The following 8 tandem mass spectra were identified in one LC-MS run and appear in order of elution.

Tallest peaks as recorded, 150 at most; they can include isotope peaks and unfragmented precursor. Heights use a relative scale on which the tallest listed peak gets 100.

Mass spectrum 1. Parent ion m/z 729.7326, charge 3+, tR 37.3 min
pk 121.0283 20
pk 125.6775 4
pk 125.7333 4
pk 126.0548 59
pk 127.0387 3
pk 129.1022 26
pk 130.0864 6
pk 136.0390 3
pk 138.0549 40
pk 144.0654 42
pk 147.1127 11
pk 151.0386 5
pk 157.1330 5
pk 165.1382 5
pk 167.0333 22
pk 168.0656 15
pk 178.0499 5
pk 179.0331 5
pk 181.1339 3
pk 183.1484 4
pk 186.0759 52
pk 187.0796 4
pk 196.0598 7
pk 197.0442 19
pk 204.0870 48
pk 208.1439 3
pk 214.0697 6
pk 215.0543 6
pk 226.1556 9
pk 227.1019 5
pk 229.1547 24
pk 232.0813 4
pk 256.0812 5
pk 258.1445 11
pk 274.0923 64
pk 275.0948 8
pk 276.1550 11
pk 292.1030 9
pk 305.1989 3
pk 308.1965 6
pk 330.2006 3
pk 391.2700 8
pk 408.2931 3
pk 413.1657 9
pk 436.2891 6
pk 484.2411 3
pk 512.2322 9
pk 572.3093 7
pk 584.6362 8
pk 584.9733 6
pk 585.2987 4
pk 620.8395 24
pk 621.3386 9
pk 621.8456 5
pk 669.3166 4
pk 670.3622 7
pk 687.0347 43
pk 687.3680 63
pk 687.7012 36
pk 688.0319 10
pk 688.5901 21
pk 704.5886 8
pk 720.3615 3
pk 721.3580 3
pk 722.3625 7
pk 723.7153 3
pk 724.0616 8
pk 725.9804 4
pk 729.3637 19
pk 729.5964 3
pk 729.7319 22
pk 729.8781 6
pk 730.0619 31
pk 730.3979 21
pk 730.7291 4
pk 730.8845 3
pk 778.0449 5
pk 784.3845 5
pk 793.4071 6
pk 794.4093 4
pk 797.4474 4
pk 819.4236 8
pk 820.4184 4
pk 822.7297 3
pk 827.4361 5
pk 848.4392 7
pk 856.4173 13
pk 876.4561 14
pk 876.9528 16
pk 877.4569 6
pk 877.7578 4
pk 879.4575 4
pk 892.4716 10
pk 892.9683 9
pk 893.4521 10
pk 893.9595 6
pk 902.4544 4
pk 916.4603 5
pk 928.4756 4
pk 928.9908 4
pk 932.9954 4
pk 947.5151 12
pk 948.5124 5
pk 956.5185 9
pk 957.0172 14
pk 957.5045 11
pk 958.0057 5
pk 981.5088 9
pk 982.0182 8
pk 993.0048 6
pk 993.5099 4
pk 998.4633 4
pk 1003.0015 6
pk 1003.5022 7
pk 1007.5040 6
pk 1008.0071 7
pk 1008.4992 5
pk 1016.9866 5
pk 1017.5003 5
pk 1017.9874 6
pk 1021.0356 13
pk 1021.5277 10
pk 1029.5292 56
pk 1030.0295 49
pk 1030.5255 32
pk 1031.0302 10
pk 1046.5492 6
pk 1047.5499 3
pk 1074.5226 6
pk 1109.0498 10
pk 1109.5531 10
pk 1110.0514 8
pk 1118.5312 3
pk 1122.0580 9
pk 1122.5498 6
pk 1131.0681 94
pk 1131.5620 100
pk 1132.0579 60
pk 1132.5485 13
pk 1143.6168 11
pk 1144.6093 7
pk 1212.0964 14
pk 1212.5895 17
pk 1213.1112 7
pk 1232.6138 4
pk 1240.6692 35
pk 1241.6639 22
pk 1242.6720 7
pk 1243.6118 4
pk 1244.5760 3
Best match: KPPLPEGEVPPPRPPPPEEK
ID confidence: 0.99
Mass error: +1.1 ppm
Measured neutral mass: 2186.176 Da
Stretches of unproven order: P5-E8, P12-R13, P14-E18
Ion assignments:
y1-H2O: 129.1022
y1-NH3: 130.0864
y1: 147.1127
b2-H2O: 208.1439
b2: 226.1556
y2-H2O: 258.1445
y2: 276.1550
b3-H2O: 305.1989
int(PPL): 308.1965
a4: 408.2931
int(PEGE): 413.1657
b4: 436.2891
y4-H2O: 484.2411
int(PEGEV): 512.2322
y10++: 572.3093
y11++: 620.8395
y11++ M+1: 621.3386
y11++ M+2: 621.8456
y12++: 670.3622
y19+++: 687.0347
y19+++ M+1: 687.3680
y19+++ M+2: 687.7012
y19+++ M+3: 688.0319
p-H2O+++: 723.7153
p-NH3+++: 724.0616
p+++: 729.7319
p+++ M+1: 730.0619
p+++ M+2: 730.3979
p+++ M+3: 730.7291
y7: 793.4071
y7 M+1: 794.4093
y15-NH3++: 819.4236
b8: 848.4392
y16++: 876.4561
y16++ M+1: 876.9528
y16++ M+2: 877.4569
y17++: 932.9954
b9: 947.5151
b9 M+1: 948.5124
b18++: 956.5185
b18++ M+1: 957.0172
y18++: 981.5088
y18++ M+1: 982.0182
b19++: 1021.0356
y9-NH3: 1029.5292
y9-NH3 M+1: 1030.5255
y9: 1046.5492
y9 M+1: 1047.5499
y10: 1143.6168
y11: 1240.6692
y11 M+1: 1241.6639
y11 M+2: 1242.6720

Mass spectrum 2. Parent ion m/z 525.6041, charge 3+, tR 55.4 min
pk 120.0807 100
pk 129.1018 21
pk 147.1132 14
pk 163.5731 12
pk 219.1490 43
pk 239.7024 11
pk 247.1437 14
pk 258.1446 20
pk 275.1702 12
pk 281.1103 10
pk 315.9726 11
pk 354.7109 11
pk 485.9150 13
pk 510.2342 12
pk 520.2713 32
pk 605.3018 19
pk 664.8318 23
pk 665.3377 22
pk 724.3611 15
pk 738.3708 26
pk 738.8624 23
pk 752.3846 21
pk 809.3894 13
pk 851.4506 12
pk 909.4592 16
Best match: VFVRSFDGFSSAQK
ID confidence: 0.90
Mass error: +1.0 ppm
Measured neutral mass: 1573.790 Da
Stretches of unproven order: V3-D7, G8-F9, S10-A12
Ion assignments:
immonium F: 120.0807
y1-H2O: 129.1018
y1: 147.1132
a2: 219.1490
b2: 247.1437
y2-NH3: 258.1446
y2: 275.1702
y5: 520.2713
y12++: 664.8318
y12++ M+1: 665.3377
y7: 724.3611
y13++: 738.3708

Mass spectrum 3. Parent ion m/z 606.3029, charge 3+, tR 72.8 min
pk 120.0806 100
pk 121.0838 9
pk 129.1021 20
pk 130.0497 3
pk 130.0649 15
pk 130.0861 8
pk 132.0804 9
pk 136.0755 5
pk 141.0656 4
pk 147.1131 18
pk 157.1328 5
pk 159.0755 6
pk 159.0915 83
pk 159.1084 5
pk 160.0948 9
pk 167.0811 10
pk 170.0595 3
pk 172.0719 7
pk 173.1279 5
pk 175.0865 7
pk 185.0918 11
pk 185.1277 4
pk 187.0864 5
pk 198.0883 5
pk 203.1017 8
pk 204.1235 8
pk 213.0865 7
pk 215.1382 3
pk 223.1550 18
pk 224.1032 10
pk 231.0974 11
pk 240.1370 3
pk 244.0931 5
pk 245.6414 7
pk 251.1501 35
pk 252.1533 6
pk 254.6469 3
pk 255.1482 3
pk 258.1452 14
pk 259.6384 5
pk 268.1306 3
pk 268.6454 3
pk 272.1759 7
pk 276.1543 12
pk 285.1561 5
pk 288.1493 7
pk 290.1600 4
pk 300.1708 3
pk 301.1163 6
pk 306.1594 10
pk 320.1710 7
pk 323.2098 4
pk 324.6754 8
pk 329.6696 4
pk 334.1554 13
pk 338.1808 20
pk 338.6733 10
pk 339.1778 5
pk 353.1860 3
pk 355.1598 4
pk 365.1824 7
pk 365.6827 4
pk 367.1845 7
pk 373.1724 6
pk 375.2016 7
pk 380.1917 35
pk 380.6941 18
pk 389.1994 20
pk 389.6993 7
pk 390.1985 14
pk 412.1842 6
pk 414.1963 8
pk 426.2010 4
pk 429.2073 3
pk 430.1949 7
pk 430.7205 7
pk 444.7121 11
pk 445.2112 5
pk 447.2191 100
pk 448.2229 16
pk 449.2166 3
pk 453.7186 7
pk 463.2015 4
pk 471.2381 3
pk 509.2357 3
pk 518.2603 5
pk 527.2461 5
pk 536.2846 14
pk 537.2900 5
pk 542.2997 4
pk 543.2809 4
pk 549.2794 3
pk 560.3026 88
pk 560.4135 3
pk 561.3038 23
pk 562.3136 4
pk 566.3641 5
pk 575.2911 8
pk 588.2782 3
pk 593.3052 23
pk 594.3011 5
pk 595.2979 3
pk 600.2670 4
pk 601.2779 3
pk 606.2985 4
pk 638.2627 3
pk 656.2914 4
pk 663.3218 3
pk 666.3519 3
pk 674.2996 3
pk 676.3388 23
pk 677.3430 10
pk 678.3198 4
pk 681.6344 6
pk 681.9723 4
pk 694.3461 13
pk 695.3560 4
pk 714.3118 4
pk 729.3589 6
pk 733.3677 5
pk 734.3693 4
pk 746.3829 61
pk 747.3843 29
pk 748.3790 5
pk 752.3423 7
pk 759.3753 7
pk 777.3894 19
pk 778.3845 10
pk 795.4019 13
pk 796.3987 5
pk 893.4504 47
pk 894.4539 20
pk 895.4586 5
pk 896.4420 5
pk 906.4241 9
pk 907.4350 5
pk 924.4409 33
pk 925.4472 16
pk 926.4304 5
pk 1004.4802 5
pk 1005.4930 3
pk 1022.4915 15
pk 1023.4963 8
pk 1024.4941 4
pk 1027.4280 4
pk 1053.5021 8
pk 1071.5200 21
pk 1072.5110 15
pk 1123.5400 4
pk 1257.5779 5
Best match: HLSPTGTTEFWLGNEK
ID confidence: 0.99
Mass error: +4.2 ppm
Measured neutral mass: 1815.887 Da
Stretches of unproven order: H1-L2, P4-T5, G13-N14
Ion assignments:
immonium F: 120.0806
immonium F M+1: 121.0838
y1-H2O: 129.1021
y1-NH3: 130.0861
int(TG-H2O): 141.0656
y1: 147.1131
int(TG): 159.0755
immonium W: 159.0915
immonium W M+1: 160.0948
int(SP-H2O): 167.0811
int(GN): 172.0719
int(SP): 185.0918
y3-NH3++: 187.0864
int(TT): 203.1017
int(TE-H2O): 213.0865
a2: 223.1550
int(TE): 231.0974
int(NE): 244.0931
b2: 251.1501
b2 M+1: 252.1533
y2-H2O: 258.1452
b5-H2O++: 259.6384
b5++: 268.6454
int(WL-CO): 272.1759
y2: 276.1543
int(LGN): 285.1561
b6-H2O++: 288.1493
int(WL): 300.1708
int(GNE): 301.1163
int(FW-CO): 306.1594
b3-H2O: 320.1710
int(FW): 334.1554
b3: 338.1808
b7-H2O++: 338.6733
b7-H2O++ M+1: 339.1778
y6-NH3++: 365.1824
y6-NH3++ M+1: 365.6827
y3-NH3: 373.1724
b8-H2O++: 389.1994
b8-H2O++ M+1: 389.6993
int(LGNE): 414.1963
y4-H2O: 429.2073
y4-NH3: 430.1949
y4: 447.2191
y4 M+1: 448.2229
b9-H2O++: 453.7186
int(WLGN): 471.2381
b10-H2O++: 527.2461
b5: 536.2846
b5 M+1: 537.2900
y5-H2O: 542.2997
y5-NH3: 543.2809
y5: 560.3026
y5 M+1: 561.3038
b6-H2O: 575.2911
b6: 593.3052
p+++: 606.2985
a7: 666.3519
b7-H2O: 676.3388
b7-H2O M+1: 677.3430
b7: 694.3461
b7 M+1: 695.3560
y6-NH3: 729.3589
y6: 746.3829
y6 M+1: 747.3843
b8-H2O: 777.3894
b8: 795.4019
b8 M+1: 796.3987
y7: 893.4504
y7 M+1: 894.4539
y7 M+2: 895.4586
a9: 896.4420
b9-H2O: 906.4241
b9-H2O M+1: 907.4350
b9: 924.4409
b9 M+1: 925.4472
y8-H2O: 1004.4802
y8: 1022.4915
y8 M+1: 1023.4963
y8 M+2: 1024.4941
b10-H2O: 1053.5021
b10: 1071.5200
y9: 1123.5400
b11: 1257.5779

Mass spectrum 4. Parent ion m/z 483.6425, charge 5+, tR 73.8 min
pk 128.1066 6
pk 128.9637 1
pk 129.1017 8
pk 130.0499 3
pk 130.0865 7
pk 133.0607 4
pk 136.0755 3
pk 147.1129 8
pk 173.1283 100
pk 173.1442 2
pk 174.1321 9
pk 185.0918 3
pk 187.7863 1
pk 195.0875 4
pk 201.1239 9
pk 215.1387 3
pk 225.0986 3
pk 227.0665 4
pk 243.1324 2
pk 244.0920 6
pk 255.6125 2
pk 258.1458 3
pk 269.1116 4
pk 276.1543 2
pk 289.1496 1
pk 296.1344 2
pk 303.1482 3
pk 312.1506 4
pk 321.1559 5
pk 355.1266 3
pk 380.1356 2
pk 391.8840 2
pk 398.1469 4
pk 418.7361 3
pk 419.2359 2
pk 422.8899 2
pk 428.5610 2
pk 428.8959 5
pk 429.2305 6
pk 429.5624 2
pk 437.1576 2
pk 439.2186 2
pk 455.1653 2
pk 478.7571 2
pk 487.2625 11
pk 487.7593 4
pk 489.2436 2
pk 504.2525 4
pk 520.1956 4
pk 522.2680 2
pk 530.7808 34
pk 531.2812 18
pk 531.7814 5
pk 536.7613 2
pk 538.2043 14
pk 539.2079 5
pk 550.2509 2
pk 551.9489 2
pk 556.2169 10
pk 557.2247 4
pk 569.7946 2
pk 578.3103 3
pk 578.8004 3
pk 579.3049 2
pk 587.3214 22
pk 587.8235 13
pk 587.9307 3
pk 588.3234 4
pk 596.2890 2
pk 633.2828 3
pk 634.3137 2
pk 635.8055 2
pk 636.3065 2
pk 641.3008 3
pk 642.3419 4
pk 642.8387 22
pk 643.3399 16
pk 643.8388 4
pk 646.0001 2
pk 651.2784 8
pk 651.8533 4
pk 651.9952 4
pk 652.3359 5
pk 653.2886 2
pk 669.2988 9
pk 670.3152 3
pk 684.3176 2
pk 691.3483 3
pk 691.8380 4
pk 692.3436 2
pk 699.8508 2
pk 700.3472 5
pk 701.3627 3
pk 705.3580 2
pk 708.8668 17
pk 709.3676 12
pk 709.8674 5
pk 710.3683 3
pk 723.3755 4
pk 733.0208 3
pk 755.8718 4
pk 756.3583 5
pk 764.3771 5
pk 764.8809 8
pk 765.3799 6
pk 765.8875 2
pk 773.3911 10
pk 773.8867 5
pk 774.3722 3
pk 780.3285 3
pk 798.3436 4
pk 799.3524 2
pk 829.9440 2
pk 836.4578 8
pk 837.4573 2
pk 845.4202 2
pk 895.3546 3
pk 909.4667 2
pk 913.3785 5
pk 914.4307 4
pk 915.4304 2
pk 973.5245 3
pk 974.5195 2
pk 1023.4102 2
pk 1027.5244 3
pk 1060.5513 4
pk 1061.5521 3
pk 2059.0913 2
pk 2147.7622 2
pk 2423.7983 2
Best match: SIEMHGTLEDQLSHLRQYEK
ID confidence: 0.99
Mass error: +2.7 ppm
Measured neutral mass: 2413.176 Da
Stretches of unproven order: S1-I2, E3-M4, H5-T7, D10-Q11, R16-Q17
Ion assignments:
y1-H2O: 129.1017
y1-NH3: 130.0865
immonium Y: 136.0755
y1: 147.1129
a2: 173.1283
a2 M+1: 174.1321
int(HG): 195.0875
b2: 201.1239
int(TL): 215.1387
int(SH): 225.0986
int(IE): 243.1324
int(DQ): 244.0920
y2-H2O: 258.1458
y2: 276.1543
int(HGT): 296.1344
b3-H2O: 312.1506
int(EMH-H2O): 380.1356
y9+++: 391.8840
int(EMH): 398.1469
y6++: 418.7361
y6++ M+1: 419.2359
y3: 439.2186
y7-NH3++: 478.7571
y7++: 487.2625
y8-NH3++: 522.2680
y8++: 530.7808
y8++ M+1: 531.2812
y8++ M+2: 531.7814
y4-NH3: 550.2509
y9-H2O++: 578.3103
y9-NH3++: 578.8004
y9-NH3++ M+1: 579.3049
y9++: 587.3214
y9++ M+1: 587.8235
y9++ M+2: 588.3234
y10-H2O++: 642.3419
y10-NH3++: 642.8387
y10-NH3++ M+1: 643.3399
y10-NH3++ M+2: 643.8388
y16+++: 651.9952
b12-NH3++: 669.2988
y11-H2O++: 699.8508
y11-NH3++: 700.3472
y5-H2O: 705.3580
y11++: 708.8668
y11++ M+1: 709.3676
y11++ M+2: 709.8674
y11++ M+3: 710.3683
y5: 723.3755
y12-H2O++: 764.3771
y12-NH3++: 764.8809
y12-NH3++ M+1: 765.3799
y12-NH3++ M+2: 765.8875
y12++: 773.3911
y12++ M+1: 773.8867
y13++: 829.9440
y6: 836.4578
y6 M+1: 837.4573
y7: 973.5245
y7 M+1: 974.5195
y8: 1060.5513
y8 M+1: 1061.5521

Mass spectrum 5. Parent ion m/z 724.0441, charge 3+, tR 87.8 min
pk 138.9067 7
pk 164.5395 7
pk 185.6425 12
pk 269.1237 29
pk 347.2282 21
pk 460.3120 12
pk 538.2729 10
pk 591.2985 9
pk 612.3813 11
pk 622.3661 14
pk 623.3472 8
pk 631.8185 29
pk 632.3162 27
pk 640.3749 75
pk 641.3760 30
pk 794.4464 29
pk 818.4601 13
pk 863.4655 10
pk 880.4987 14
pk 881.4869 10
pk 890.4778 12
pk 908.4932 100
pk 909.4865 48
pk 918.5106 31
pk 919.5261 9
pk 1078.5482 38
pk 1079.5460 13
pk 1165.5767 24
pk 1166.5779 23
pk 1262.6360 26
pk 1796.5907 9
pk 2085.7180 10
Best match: ELRIQPGNPSC[Carbamidomethyl]TDLELSLK
ID confidence: 0.90
Mass error: +0.2 ppm
Measured neutral mass: 2169.110 Da
Stretches of unproven order: E1-R3, I4-Q5, P6-G7, T12-E15, S17-K19
Ion assignments:
int(PGN): 269.1237
y3: 347.2282
y4: 460.3120
b10-NH3++: 538.2729
y16+++: 591.2985
a5: 612.3813
b5-H2O: 622.3661
b5-NH3: 623.3472
y11++: 631.8185
y11++ M+1: 632.3162
b5: 640.3749
b5 M+1: 641.3760
b7: 794.4464
a8: 880.4987
b8-H2O: 890.4778
b8: 908.4932
y8: 918.5106
y9: 1078.5482
y9 M+1: 1079.5460
y10: 1165.5767
y10 M+1: 1166.5779
y11: 1262.6360

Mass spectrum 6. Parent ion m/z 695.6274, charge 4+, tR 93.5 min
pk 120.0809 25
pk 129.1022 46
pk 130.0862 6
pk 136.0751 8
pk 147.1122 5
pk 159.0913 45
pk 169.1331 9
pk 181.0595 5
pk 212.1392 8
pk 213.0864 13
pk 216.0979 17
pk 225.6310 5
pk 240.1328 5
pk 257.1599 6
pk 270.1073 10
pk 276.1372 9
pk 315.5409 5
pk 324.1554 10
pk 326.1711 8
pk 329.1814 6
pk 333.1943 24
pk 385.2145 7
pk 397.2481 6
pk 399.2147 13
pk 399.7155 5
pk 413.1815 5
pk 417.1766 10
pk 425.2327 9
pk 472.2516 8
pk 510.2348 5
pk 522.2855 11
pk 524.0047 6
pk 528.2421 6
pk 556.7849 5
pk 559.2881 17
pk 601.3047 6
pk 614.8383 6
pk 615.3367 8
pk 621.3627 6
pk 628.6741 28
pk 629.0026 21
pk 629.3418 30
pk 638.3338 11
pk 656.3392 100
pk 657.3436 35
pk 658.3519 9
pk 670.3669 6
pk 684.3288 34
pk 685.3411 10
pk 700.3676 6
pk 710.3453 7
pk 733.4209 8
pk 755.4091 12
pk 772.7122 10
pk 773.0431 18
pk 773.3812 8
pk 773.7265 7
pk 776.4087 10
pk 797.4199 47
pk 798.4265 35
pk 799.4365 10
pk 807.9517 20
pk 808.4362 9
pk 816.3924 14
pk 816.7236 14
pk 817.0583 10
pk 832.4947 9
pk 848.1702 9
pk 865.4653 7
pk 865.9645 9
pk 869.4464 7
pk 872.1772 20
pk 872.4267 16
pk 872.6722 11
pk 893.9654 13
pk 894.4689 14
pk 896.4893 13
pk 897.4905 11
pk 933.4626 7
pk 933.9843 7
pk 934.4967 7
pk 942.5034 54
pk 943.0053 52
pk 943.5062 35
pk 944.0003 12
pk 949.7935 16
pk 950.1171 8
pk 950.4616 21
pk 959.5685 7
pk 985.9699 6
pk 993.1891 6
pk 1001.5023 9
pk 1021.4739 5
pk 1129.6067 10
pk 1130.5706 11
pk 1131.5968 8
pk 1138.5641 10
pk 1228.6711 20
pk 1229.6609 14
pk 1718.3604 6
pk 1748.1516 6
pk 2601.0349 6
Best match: M[Oxidation]KPVPDLVPGN[Deamidated]FKSQLQKVPPEWK
ID confidence: 0.95
Mass error: +0.9 ppm
Measured neutral mass: 2778.480 Da
Stretches of unproven order: M1-K2, P3-V4, P5-D6, F12-K13, S14-K18, P21-E22
Ion assignments:
immonium F: 120.0809
y1-H2O: 129.1022
y1-NH3: 130.0862
y1: 147.1122
immonium W: 159.0913
b2-CH4SO: 212.1392
int(PD): 213.0864
int(SQ): 216.0979
int(QK): 257.1599
int(PGN[Deamidated]): 270.1073
b2: 276.1372
int(PPE): 324.1554
int(PDL): 326.1711
int(SQL): 329.1814
y2: 333.1943
b7++: 399.2147
b7++ M+1: 399.7155
int(PEW): 413.1815
int(PGN[Deamidated]F): 417.1766
b4: 472.2516
int(PPEW): 510.2348
y4: 559.2881
int(PVPDLV): 621.3627
y16+++: 628.6741
y16+++ M+1: 629.0026
y16+++ M+2: 629.3418
y5-H2O: 638.3338
y5: 656.3392
y5 M+1: 657.3436
y5 M+2: 658.3519
y11++: 670.3669
b6: 684.3288
b7-CH4SO: 733.4209
y6: 755.4091
b7: 797.4199
b7 M+1: 798.4265
b7 M+2: 799.4365
y13++: 807.9517
b8-CH4SO: 832.4947
y14++: 865.4653
y14++ M+1: 865.9645
y15++: 893.9654
y15++ M+1: 894.4689
b8: 896.4893
b8 M+1: 897.4905
y16-NH3++: 933.9843
y16++: 942.5034
y16++ M+1: 943.0053
y16++ M+2: 943.5062
y16++ M+3: 944.0003

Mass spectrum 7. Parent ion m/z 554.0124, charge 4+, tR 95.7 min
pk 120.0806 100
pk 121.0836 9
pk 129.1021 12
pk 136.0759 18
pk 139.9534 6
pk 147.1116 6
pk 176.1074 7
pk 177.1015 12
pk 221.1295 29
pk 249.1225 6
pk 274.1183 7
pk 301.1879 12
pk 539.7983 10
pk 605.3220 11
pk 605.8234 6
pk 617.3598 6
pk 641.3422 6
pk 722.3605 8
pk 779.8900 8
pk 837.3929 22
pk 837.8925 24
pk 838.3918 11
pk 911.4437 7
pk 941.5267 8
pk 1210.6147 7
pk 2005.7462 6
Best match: SGFTFDDYAMHWVRQAPGK
ID confidence: 0.90
Mass error: +2.0 ppm
Measured neutral mass: 2212.020 Da
Stretches of unproven order: S1-F5, Y8-A9, W12-A16, P17-G18
Ion assignments:
immonium F: 120.0806
immonium F M+1: 121.0836
y1-H2O: 129.1021
immonium Y: 136.0759
y1: 147.1116
int(FT-CO): 221.1295
int(FT): 249.1225
b3-H2O: 274.1183
y3: 301.1879
y9++: 539.7983
y10++: 605.3220
y10++ M+1: 605.8234
y12++: 722.3605
y13++: 779.8900
y14++: 837.3929
y14++ M+1: 837.8925
y14++ M+2: 838.3918
y8: 941.5267

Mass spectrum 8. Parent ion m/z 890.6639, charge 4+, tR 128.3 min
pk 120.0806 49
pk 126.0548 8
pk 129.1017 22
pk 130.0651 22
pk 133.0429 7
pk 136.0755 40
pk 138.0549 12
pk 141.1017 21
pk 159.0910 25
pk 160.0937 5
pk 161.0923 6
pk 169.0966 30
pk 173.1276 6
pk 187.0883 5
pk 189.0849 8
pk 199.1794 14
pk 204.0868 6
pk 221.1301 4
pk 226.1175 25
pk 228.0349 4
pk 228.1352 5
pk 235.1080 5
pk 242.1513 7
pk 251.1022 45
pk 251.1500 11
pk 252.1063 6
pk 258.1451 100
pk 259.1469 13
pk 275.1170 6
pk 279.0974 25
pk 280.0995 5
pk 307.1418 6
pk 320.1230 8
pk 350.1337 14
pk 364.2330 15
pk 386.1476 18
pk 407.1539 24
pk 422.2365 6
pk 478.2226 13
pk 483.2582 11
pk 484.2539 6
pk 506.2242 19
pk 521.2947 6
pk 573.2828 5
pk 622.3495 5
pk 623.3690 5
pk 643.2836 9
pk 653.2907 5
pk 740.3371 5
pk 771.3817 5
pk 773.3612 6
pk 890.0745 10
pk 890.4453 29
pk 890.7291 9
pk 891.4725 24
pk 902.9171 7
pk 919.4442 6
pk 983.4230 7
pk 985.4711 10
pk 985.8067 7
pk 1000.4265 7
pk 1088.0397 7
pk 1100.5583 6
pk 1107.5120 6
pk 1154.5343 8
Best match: DYAGVFSDAGLTFTSSSGQQTAQRAELQC[Carbamidomethyl]PQPAA
ID confidence: 0.90
Mass error: -1.6 ppm
Measured neutral mass: 3558.626 Da
Stretches of unproven order: D1-Y2, D8-G10, L11-Q28, P30-Q31
Ion assignments:
immonium F: 120.0806
immonium C(cam): 133.0429
immonium Y: 136.0755
int(PA-CO): 141.1017
y2: 161.0923
int(PA): 169.0966
int(TS): 189.0849
int(PQ): 226.1175
int(AGV): 228.1352
int(YA): 235.1080
int(LQ): 242.1513
a2: 251.1022
a2 M+1: 252.1063
y3: 258.1451
y3 M+1: 259.1469
b2: 279.0974
b2 M+1: 280.0995
b3: 350.1337
int(QC[Carbamidomethyl]P): 386.1476
b4: 407.1539
y5: 483.2582
b5: 506.2242
y6: 643.2836
b6: 653.2907
b7: 740.3371
b10: 983.4230

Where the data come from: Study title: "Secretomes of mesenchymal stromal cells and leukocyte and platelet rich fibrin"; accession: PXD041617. The biological source of the sample is Homo sapiens. Experimental condition: material: L-PRF conditioned medium; extract: conditioned medium, 3 kDa ultrafiltration. The protease used was trypsin. MS instrument: LTQ Orbitrap Elite | fragmentation: HCD.